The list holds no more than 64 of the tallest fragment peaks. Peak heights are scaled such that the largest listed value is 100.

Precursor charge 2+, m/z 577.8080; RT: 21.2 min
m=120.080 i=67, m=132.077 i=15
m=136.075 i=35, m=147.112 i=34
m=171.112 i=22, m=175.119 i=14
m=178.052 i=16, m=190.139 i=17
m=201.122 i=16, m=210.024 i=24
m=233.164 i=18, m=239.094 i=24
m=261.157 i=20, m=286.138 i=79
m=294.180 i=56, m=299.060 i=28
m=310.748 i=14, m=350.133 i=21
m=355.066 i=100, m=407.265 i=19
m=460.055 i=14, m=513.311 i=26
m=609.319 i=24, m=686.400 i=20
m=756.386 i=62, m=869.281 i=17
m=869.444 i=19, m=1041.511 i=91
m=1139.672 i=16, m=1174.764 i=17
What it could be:
1. IGDLFSDIFK | 0.99
PTMs: none | Molecular formula: C55H83N11O16 | Monoisotopic mass: 1153.6019 Da | Mass error: -0.4 ppm | Share of listed intensity explained: 54% | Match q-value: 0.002 | From protein: Uncharacterized protein (DDB_G0293724, Q54BI8) | Protein positions: 338-347
What each peak is: 120.080: imm(F), 147.112: y1, 171.112: b2, 233.164: int LF-CO, 261.157: int LF, 286.138: b3, 294.180: y2, 350.133: int FSD, 407.265: y3, 609.319: y5, 756.386: y6, 1041.511: y9

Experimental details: Species listed for the study: Dictyostelium discoideum and Salmonella enterica subsp. enterica serovar Typhimurium str. 14028S. Sample conditions: fraction: gel slice 5. The protein sample was treated with trypsin for digestion. These are HCD spectra acquired on Q Exactive.